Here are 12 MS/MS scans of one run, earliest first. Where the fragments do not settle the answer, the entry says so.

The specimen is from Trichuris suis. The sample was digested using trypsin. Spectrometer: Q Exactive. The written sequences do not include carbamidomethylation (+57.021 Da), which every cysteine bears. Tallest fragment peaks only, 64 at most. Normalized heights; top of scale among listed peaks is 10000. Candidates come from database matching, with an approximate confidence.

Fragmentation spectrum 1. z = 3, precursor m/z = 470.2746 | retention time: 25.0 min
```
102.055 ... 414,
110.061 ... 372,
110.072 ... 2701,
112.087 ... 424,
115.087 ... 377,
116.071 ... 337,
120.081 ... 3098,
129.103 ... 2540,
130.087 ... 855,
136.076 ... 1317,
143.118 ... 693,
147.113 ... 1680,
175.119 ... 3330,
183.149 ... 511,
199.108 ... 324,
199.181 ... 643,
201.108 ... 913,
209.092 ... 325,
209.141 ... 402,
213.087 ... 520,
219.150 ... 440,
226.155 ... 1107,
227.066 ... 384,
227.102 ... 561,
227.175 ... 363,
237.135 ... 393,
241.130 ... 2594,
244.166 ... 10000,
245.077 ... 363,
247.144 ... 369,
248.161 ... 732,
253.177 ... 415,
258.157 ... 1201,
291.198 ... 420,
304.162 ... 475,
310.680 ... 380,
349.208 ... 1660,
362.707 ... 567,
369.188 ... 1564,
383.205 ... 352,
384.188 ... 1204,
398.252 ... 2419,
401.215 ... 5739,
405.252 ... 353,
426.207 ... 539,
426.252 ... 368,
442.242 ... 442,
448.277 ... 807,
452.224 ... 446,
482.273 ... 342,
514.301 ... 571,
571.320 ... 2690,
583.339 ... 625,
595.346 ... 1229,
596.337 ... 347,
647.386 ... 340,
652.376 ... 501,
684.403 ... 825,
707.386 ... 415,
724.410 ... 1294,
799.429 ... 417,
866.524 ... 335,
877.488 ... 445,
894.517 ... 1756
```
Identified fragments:
y(1)	175.119
y(2)	304.162
y(3)	401.215
y(4)	514.301
y(5)	571.320
y(6)	684.403
y(7)	799.429
y(10) 2+	583.339
y(11) 2+	647.386
b(6)	724.410
b(6) 2+	362.707
b(8)	894.517
y(3)-H2O	383.205
y(3)-NH3	384.188
b(6)-NH3	707.386
b(8)-NH3	877.488
a(8)	866.524
int(RPID)	482.273
imm E	102.055
imm R-NH3	112.087
Peptide candidates:
  NKRPIDLGIPER at M+1 (99%)

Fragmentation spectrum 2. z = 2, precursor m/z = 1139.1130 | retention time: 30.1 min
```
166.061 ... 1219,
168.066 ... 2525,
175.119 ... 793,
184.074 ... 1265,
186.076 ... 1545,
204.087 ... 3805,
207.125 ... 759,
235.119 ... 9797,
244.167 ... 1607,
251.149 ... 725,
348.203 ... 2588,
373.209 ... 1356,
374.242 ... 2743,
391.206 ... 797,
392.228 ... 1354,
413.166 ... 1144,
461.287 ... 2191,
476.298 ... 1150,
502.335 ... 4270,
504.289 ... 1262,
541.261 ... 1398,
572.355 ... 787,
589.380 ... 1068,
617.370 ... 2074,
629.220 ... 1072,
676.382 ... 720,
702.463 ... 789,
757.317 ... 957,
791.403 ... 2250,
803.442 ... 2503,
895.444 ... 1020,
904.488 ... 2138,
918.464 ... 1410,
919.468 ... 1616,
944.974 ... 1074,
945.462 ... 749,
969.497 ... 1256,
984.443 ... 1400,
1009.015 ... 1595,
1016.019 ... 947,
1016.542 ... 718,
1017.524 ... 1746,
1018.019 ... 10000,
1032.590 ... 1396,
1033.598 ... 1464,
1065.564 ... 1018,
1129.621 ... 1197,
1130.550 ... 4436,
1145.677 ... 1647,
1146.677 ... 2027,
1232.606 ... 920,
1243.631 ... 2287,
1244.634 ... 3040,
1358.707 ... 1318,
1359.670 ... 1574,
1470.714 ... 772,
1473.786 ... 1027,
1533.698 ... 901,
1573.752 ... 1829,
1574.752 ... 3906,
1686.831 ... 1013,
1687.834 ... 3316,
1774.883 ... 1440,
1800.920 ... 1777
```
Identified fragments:
y(4)	374.242
y(5)	502.335
y(6)	617.370
y(7)	803.442
y(8)	918.464
y(10)	1130.550
y(11)	1243.631
y(14)	1573.752
y(15)	1686.831
y(18) 2+	1017.524
b(4)	476.298
b(5)	589.380
b(6)	702.463
b(9)	1032.590
b(10)	1145.677
y(18)-NH3 2+	1009.015
b(5)-NH3	572.355
int(PHL)	348.203
int(PHLL)	461.287
int(PDDWD)	629.220
int(PHLLSQ)	676.382
int(PDDWDK)	757.317
y(8) 13C	919.468
y(18) 2+ 13C	1018.019
b(9) 13C	1033.598
b(10) 13C	1146.677
y(11) 13C	1244.634
y(14) 13C	1574.752
y(15) 13C	1687.834
Peptide candidates:
  LKPHLLSQDLPDDWDKGAVK at M+2 (90%)
  LKPHLLSQ(+0.98)DLPDDWDKGAVK at M+1 (5%)
Deamidation and a 13C precursor both add about 1 Da.

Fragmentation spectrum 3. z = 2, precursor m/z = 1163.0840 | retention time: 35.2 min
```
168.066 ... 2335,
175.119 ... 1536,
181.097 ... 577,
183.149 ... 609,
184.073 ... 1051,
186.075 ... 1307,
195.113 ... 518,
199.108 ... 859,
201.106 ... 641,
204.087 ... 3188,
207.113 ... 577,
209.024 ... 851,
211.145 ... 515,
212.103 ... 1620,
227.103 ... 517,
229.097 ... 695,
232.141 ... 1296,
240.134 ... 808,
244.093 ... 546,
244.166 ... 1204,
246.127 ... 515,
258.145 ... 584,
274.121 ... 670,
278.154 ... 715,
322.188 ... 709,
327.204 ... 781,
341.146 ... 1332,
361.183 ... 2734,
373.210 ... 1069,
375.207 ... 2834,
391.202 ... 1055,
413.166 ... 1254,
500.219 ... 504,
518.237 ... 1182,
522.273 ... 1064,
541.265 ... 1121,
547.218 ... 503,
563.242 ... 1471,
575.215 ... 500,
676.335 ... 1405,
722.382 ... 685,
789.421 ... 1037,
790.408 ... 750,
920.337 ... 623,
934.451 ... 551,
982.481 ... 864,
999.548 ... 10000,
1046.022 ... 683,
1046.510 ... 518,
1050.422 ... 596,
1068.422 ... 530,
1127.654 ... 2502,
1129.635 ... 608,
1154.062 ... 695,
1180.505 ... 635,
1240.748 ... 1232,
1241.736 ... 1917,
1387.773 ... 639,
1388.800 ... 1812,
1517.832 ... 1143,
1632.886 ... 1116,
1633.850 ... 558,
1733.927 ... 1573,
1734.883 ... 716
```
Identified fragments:
y(1)	175.119
y(2)	232.141
y(3)	361.183
y(5)	563.242
y(6)	676.335
y(7)	789.421
y(9)	999.548
y(10)	1127.654
y(11)	1240.748
y(12)	1387.773
b(17) 2+	982.481
b(5)-NH3	575.215
b(8)-NH3	920.337
a(2)	207.113
prec-NH3 2+	1154.062
Peptide candidates:
  YANNETDEFLKPIILSDEGR at M+1 (70%)
  YANN(+0.98)ETDEFLKPIILSDEGR (20%)
  YAN(+0.98)NETDEFLKPIILSDEGR (10%)
Deamidation and a 13C precursor both add about 1 Da.

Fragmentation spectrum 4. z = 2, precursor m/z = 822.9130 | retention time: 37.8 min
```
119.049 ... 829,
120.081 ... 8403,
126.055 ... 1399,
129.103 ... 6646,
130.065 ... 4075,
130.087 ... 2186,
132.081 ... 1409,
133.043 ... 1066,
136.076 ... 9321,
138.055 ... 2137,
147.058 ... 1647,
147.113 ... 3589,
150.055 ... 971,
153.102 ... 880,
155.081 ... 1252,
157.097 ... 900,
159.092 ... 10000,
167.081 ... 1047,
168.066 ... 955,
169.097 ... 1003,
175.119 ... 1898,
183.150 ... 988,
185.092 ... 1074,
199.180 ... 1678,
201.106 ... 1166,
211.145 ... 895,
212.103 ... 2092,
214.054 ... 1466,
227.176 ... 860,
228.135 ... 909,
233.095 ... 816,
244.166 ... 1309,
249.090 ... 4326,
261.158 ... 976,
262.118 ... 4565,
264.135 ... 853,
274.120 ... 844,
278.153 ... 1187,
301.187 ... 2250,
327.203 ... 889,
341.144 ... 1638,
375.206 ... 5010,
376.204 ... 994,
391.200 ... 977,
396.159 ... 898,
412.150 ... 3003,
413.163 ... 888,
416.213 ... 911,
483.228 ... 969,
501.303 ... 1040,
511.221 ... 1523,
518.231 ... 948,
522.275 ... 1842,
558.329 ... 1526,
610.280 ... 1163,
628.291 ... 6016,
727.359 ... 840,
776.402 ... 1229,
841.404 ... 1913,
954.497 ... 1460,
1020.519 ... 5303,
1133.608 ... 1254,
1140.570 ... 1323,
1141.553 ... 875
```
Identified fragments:
y(1)	147.113
y(5)	501.303
y(6)	558.329
y(8)	776.402
y(10)	1020.519
y(11)	1133.608
b(2)	249.090
b(3)	412.150
b(4)	511.221
y(1)-H2O	129.103
y(1)-NH3	130.087
b(2)-CH4SO	185.092
a(4)	483.228
imm F	120.081
imm Y	136.076
Peptide candidates:
  TM(+15.99)YVIPFSMGPIGSK at M+1 (95%)

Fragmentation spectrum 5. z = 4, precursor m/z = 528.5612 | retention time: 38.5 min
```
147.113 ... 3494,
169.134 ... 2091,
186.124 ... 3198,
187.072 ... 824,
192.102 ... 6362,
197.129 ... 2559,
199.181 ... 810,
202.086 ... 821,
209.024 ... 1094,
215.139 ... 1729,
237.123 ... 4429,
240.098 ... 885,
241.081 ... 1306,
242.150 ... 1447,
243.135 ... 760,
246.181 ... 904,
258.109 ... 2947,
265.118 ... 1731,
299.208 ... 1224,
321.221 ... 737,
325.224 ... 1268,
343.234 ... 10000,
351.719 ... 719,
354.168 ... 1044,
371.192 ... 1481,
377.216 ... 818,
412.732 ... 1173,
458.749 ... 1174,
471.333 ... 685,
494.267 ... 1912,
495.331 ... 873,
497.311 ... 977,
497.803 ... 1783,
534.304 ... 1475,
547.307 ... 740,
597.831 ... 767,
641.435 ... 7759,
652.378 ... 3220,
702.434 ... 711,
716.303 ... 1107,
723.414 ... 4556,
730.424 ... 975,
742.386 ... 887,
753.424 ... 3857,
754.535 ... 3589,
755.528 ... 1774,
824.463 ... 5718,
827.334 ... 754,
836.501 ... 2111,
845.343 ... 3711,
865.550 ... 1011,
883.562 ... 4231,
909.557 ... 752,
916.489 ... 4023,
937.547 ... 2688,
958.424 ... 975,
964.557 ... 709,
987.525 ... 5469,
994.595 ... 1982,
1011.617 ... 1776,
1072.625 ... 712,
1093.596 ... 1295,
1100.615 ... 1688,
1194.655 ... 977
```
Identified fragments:
y(1)	147.113
y(2)	246.181
y(3)	343.234
y(4)	471.333
y(6)	641.435
y(6) 2+	321.221
y(8)	883.562
y(9)	1011.617
b(2)	265.118
b(4)	534.304
b(6)	730.424
b(8)	916.489
b(8) 2+	458.749
b(9)	987.525
b(9) 2+	494.267
b(10)	1100.615
y(3)-H2O	325.224
y(9)-NH3	994.595
y(9)-NH3 2+	497.803
a(2)	237.123
a(6)	702.434
int(PV-CO)	169.134
int(GK)	186.124
int(AD)	187.072
int(PV)	197.129
int(TL)	215.139
int(LQ)	242.150
int(Q(+0.98)L)	243.135
int(QQ(+0.98))	258.109
int(LGK)	299.208
int(LQQ(+0.98))	371.192
Peptide candidates:
  YTLRPVADALQQ(+0.98)LLGKPVK (90%)

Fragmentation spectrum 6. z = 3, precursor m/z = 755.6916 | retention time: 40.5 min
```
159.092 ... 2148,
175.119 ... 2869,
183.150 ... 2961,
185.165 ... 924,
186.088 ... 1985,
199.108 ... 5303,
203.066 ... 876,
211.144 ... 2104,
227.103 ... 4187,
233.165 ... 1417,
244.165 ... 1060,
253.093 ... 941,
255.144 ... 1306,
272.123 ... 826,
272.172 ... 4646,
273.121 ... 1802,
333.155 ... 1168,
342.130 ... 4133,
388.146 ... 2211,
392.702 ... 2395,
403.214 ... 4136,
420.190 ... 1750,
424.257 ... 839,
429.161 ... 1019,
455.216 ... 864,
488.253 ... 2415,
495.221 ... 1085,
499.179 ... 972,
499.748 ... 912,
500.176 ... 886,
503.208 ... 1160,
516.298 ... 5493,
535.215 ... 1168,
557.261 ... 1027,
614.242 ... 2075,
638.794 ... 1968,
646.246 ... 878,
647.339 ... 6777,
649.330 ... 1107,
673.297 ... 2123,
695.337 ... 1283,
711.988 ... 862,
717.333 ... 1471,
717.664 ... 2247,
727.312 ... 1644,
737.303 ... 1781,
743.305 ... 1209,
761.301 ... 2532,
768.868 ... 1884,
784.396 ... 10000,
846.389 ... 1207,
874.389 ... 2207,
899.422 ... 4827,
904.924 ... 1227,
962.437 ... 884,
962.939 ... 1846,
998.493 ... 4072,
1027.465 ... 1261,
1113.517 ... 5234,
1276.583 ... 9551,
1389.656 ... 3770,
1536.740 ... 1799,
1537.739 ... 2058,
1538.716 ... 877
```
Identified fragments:
y(1)	175.119
y(2)	272.172
y(3)	403.214
y(4)	516.298
y(5)	647.339
y(6)	784.396
y(6) 2+	392.702
y(7)	899.422
y(8)	998.493
y(8) 2+	499.748
y(9)	1113.517
y(9) 2+	557.261
y(10)	1276.583
y(10) 2+	638.794
y(11)	1389.656
y(11) 2+	695.337
y(12)	1536.740
y(12) 2+	768.868
y(15) 2+	904.924
y(16) 2+	962.437
b(2)	211.144
b(4)	455.216
b(8)	874.389
y(2)-NH3	255.144
a(2)	183.150
int(GQ)	186.088
int(PE-CO)	199.108
int(DS)	203.066
int(PE)	227.103
int(DH)	253.093
int(SGQ)	273.121
int(GQF)	333.155
int(PED)	342.130
int(DSGQ)	388.146
int(SGQF)	420.190
int(PEDS)	429.161
int(PEDSGQ)	614.242
y(16) 2+ 13C	962.939
y(12) 13C	1537.739
Peptide candidates:
  LPEDSGQFIYDVDHMIMPR at M+2 (99%)

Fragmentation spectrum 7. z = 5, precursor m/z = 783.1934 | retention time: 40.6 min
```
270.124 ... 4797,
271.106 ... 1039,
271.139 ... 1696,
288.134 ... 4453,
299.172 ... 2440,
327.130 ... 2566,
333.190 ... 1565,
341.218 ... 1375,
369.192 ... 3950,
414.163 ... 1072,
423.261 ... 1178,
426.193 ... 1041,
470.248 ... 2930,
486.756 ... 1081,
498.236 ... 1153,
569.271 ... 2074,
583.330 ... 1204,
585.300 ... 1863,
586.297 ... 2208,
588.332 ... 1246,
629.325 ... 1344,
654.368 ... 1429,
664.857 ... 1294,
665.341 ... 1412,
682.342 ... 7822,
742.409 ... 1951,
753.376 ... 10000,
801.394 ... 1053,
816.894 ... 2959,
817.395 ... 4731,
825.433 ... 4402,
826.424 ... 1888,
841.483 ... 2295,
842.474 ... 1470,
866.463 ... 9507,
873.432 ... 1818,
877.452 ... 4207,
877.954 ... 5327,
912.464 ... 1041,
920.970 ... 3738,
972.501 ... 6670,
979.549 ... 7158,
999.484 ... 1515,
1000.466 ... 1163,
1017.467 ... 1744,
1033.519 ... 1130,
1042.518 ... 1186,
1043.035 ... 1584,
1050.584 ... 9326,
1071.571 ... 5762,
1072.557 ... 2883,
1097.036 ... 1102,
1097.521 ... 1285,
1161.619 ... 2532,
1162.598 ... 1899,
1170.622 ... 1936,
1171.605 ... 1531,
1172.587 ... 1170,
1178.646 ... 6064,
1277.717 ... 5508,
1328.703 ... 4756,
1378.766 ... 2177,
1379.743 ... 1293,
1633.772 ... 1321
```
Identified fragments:
y(3)	333.190
y(4)	470.248
y(5)	583.330
y(6)	654.368
y(8)	825.433
y(9)	972.501
y(9) 2+	486.756
y(10)	1071.571
y(13)	1328.703
y(13) 2+	664.857
y(17) 2+	877.452
y(17) 3+	585.300
y(18) 2+	920.970
y(21) 2+	1042.518
b(10)	1017.467
y(18)-NH3 2+	912.464
y(21)-H2O 2+	1033.519
int(AQA)	271.139
int(VAQ)	299.172
int(PND)	327.130
int(VAVA)	341.218
int(SPND)	414.163
y(17) 2+ 13C	877.954
Peptide candidates:
  NTTPTQM(+15.99)GVAVAQAALQESGVSPNDVGTVVFGNAIHSAR at M+1 (80%)
  something unlisted (20%)

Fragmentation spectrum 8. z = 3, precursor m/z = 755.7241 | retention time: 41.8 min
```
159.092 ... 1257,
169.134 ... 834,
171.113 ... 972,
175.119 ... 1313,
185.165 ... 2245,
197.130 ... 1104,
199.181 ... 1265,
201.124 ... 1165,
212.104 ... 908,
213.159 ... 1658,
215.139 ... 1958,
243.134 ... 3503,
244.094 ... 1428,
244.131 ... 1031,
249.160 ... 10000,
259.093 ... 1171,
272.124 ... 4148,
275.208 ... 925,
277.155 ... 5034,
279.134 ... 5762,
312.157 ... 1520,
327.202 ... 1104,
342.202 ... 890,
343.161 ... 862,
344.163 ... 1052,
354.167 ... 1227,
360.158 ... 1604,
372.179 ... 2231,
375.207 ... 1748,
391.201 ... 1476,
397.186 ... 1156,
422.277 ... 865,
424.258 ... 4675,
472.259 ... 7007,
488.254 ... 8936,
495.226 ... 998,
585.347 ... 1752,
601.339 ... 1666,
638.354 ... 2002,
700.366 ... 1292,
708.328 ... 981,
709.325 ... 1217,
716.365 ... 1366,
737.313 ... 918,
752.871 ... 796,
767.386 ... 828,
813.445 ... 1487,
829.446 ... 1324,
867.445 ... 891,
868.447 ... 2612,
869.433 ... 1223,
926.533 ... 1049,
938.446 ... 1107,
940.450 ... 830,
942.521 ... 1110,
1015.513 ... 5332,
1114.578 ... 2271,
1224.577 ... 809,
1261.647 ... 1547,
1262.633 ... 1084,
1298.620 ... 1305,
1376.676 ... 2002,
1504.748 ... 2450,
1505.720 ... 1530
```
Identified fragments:
y(3)	391.201
y(4)	488.254
y(5)	601.339
y(6)	716.365
y(7)	829.446
b(3)	272.124
y(3)-CH4SO	327.202
y(4)-CH4SO	424.258
a(3)	244.131
Peptide candidates:
  GDVLGPN(+0.98)QPVDMVLLDIPPM(+15.99)K (35%)
  GDVLGPNQPVDM(+15.99)VLLDIPPMK at M+1 (25%)
  GDVLGPNQPVDMVLLDIPPM(+15.99)K at M+1 (20%)
  GDVLGPNQ(+0.98)PVDMVLLDIPPM(+15.99)K (5%)
  something unlisted (15%)

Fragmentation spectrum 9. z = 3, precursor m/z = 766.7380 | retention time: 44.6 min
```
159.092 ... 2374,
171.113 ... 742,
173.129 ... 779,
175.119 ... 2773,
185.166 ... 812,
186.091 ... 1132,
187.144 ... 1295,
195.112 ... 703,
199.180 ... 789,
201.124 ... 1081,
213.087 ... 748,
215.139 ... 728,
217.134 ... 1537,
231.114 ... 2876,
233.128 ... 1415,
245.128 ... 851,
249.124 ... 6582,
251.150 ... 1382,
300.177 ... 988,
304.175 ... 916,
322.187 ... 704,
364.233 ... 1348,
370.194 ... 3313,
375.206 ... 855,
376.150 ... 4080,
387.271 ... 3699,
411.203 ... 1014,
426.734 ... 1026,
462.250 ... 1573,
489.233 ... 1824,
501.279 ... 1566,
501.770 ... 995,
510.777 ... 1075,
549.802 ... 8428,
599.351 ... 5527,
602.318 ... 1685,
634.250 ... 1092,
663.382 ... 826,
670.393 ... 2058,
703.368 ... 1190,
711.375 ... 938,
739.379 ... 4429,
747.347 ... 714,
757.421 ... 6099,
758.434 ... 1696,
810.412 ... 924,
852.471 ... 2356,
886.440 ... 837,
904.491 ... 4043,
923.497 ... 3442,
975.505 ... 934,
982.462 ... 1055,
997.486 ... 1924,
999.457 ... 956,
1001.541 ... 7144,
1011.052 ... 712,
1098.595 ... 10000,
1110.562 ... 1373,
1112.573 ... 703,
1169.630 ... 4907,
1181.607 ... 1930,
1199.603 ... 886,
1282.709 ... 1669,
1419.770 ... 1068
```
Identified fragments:
y(1)	175.119
y(3)	387.271
y(5)	599.351
y(5) 2+	300.177
y(6)	670.393
y(7)	757.421
y(8)	904.491
y(9)	1001.541
y(9) 2+	501.279
y(10)	1098.595
y(10) 2+	549.802
y(11)	1169.630
y(12)	1282.709
y(13)	1419.770
y(18) 2+	1011.052
b(10)	1199.603
b(5)-H2O	634.250
b(8)-H2O	997.486
b(9)-H2O	1110.562
b(10)-H2O	1181.607
a(2)	249.124
int(PP)	195.112
int(PD)	213.087
int(FP-CO)	217.134
int(FP)	245.128
int(LH)	251.150
int(HIA)	322.187
int(ILH)	364.233
int(PYD)	376.150
int(PYDI)	489.233
int(PYDIL)	602.318
int(PYDILH)	739.379
Peptide candidates:
  EFPYDILHIAPPFSAPDVLR at M+1 (99%)

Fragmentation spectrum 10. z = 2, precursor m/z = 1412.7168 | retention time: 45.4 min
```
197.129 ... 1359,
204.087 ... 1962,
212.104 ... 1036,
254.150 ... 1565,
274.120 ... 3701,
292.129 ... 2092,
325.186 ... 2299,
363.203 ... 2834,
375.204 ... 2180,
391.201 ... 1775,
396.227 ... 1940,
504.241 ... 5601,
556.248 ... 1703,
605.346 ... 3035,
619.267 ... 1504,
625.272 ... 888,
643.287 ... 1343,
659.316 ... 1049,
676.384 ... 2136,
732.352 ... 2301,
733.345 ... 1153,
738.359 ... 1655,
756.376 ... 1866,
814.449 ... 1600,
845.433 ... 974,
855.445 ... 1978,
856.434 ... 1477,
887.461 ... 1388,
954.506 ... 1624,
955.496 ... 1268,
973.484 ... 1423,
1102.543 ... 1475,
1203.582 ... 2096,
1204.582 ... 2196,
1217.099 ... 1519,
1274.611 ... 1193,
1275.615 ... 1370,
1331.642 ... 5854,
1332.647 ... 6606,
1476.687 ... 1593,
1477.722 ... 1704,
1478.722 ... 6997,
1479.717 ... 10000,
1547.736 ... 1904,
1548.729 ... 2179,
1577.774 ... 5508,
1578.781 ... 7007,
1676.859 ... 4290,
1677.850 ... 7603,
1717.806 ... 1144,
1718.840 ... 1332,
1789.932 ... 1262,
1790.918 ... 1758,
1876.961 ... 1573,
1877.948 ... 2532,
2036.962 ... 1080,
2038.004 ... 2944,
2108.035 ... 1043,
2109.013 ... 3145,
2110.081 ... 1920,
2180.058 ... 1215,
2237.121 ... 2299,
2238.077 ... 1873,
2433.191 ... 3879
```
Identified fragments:
y(3)	375.204
y(4)	504.241
y(5)	619.267
y(6)	732.352
y(7)	845.433
y(8)	973.484
y(9)	1102.543
y(10)	1203.582
y(11)	1274.611
y(12)	1331.642
y(13)	1478.722
y(14)	1577.774
y(15)	1676.859
y(16)	1789.932
y(17)	1876.961
y(18)	2036.962
y(19)	2108.035
b(3)	292.129
b(4)	391.201
y(8)-H2O	955.496
b(3)-H2O	274.120
a(4)	363.203
int(GVP)	254.150
int(PVGA)	325.186
int(PVGAA)	396.227
y(10) 13C	1204.582
y(11) 13C	1275.615
y(12) 13C	1332.647
y(13) 13C	1479.717
y(14) 13C	1578.781
y(15) 13C	1677.850
Peptide candidates:
  FSGVPVGAACSIVVFGATEQILDEAER at M+2 (99%)

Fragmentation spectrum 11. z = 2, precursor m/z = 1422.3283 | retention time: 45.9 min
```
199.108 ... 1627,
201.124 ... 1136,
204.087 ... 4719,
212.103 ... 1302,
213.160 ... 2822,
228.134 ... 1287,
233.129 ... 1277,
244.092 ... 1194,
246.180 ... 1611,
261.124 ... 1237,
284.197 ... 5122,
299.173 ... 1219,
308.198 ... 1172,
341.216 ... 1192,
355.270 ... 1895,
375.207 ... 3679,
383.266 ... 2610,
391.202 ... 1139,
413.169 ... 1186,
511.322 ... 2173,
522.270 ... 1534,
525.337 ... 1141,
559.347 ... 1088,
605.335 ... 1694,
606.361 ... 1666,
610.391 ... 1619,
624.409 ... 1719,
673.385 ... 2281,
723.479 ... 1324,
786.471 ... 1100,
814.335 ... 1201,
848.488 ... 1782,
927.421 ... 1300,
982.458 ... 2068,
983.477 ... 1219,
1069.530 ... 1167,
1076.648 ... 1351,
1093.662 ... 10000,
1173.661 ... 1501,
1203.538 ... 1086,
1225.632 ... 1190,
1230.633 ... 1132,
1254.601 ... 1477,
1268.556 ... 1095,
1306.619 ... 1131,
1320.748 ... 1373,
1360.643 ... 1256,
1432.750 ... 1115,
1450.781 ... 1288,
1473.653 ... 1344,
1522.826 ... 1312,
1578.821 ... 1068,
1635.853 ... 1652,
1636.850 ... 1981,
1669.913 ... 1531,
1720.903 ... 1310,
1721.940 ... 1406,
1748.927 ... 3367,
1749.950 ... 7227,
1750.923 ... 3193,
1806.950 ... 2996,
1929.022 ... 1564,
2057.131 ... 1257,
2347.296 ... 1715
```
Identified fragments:
y(2)	246.180
y(5)	559.347
y(6)	673.385
y(7)	786.471
y(10)	1093.662
y(22) 2+	1173.661
b(2)	213.160
b(3)	284.197
b(4)	383.266
b(7)	624.409
b(8)	723.479
b(13)	1320.748
b(16)	1635.853
b(17)	1748.927
y(10)-NH3	1076.648
a(4)	355.270
int(GAV)	228.134
int(LNA)	299.173
int(LPP)	308.198
int(ILN)	341.216
int(PPILNA)	606.361
b(16) 13C	1636.850
Peptide candidates:
  IVAVIGAVVDVHFEEGLPPILNALEVK at M+2 (90%)

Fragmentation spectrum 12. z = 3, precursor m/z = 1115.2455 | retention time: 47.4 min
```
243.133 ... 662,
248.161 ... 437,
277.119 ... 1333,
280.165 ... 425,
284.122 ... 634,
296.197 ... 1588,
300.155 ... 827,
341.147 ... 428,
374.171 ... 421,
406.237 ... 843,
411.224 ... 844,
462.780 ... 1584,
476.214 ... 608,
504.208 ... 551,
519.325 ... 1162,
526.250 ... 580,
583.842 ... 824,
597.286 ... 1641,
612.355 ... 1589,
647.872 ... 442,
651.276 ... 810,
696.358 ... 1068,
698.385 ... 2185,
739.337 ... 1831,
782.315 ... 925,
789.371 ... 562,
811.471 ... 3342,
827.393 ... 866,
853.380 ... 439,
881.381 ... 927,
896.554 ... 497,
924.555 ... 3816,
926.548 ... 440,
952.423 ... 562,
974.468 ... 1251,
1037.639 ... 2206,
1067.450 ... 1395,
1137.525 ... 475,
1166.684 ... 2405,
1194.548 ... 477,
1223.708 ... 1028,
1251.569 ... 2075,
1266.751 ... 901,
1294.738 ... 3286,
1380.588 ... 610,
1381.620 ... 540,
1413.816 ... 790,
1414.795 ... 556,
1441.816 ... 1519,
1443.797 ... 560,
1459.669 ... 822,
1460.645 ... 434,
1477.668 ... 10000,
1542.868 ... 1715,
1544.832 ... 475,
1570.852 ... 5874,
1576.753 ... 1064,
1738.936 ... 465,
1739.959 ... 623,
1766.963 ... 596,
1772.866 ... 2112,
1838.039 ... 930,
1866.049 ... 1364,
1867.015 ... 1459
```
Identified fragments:
y(2)	248.161
y(3)	411.224
y(4)	526.250
y(5)	597.286
y(6)	696.358
y(7)	827.393
y(8)	974.468
y(9)	1137.525
y(10)	1194.548
y(11)	1251.569
y(13)	1477.668
y(13) 2+	739.337
y(14)	1576.753
y(16)	1772.866
b(6)	698.385
b(7)	811.471
b(7) 2+	406.237
b(8)	924.555
b(8) 2+	462.780
b(9)	1037.639
b(9) 2+	519.325
b(10)	1166.684
b(10) 2+	583.842
b(11)	1223.708
b(11) 2+	612.355
b(12)	1294.738
b(12) 2+	647.872
b(13)	1441.816
b(14)	1570.852
b(16)	1766.963
b(17)	1866.049
y(13)-H2O	1459.669
y(13)-NH3	1460.645
a(8)	896.554
a(12)	1266.751
a(13)	1413.816
a(17)	1838.039
int(EI)	243.133
int(FE)	277.119
int(PEG)	284.122
int(PVV)	296.197
int(LEG)	300.155
int(PEGG)	341.147
int(FEP)	374.171
int(PEGGY)	504.208
int(PEGGYF)	651.276
Peptide candidates:
  RDLLAEILLEGAFEPVVPEGGYFMVADYTK at M+1 (99%)